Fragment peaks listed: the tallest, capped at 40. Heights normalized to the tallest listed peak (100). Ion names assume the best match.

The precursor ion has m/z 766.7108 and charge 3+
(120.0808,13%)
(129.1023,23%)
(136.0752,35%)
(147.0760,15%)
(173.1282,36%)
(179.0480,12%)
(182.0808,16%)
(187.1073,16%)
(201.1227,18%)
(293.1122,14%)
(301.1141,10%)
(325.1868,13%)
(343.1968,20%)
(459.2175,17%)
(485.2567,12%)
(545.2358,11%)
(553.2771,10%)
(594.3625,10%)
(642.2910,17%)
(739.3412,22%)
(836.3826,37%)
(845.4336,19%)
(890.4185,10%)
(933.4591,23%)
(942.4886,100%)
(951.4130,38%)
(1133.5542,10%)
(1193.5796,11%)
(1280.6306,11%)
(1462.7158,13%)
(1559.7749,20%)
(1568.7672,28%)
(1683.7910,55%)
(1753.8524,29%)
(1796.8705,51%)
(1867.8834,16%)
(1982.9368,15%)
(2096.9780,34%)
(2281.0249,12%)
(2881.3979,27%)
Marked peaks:
m/z 147.0760: y1 +Q
m/z 845.4336: y7
m/z 942.4886: y8 +P
m/z 553.2771: y9++ +Y
m/z 1462.7158: y12 +PPY
m/z 1559.7749: y13 +P
m/z 1753.8524: y15 +PP
m/z 545.2358: b5
m/z 642.2910: b6 +P
m/z 739.3412: b7 +P
m/z 836.3826: b8 +P
m/z 933.4591: b9 +P
m/z 1193.5796: b11 +PY
m/z 136.0752: immonium Y
Possible peptides:
#1 MPTSQPPPPPYYPPEDKKTQ [90%]
Formula: C105H156N24O32S; Error: +2.9 ppm; Explained intensity: 41%; Backbone bonds with an ion: 9 of 19; Species: Mus musculus; Observed mass: 2297.111 Da

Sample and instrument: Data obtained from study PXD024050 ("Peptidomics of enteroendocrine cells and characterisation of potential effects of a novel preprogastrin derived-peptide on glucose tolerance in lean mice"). The sample was obtained from Mus musculus. These peptides were analyzed without prior protease digestion. Source instrument: Q Exactive.